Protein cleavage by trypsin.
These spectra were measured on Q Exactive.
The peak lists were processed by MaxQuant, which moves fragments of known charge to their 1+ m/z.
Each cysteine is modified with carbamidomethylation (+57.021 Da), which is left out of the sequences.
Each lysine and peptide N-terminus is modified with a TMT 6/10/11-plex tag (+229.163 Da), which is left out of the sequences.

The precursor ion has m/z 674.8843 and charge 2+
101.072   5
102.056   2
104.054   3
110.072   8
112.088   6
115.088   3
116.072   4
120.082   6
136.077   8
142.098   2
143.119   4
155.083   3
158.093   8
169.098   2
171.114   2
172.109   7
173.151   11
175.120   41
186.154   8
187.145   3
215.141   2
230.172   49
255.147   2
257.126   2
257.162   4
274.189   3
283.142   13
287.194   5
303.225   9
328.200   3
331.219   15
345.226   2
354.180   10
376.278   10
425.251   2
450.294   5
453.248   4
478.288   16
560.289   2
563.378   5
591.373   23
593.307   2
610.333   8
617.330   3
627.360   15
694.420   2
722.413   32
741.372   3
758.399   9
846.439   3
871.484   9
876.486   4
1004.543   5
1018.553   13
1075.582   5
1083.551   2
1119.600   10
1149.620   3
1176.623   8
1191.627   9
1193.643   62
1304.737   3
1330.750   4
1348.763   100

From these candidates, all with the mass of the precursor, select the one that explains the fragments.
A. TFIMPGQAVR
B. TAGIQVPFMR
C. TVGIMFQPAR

A, namely TFIMPGQAVR. Matches among the b and y ions: 14 for A, 3 for B and 3 for C.

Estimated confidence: almost certain
Peak labels: p 1348.76 | whole tag 230.17 | y1 175.12 | b4 722.41 | b3 591.37 | b2 478.29 | b1 331.22 | y6 627.36 | y9 1018.55 | internal-PGQ 283.14 | internal-PGQA 354.18 | y8 871.48 | y7 758.40 | a1 303.23 | y6-NH3 610.33 | y1-NH3 158.09 | immonium F 120.08 | immonium R-NH3 112.09 | immonium Q 101.07 | a3 563.38 | b8 1075.58 | b7 1004.54 | a2 450.29 | b6 876.49 | internal-PGQAV 453.25 | y2-NH3 257.16 | y2 274.19 | y7-NH3 741.37 | y3-NH3 328.20 | immonium M 104.05 | a4 694.42 | internal-GQA 257.13 | y3 345.23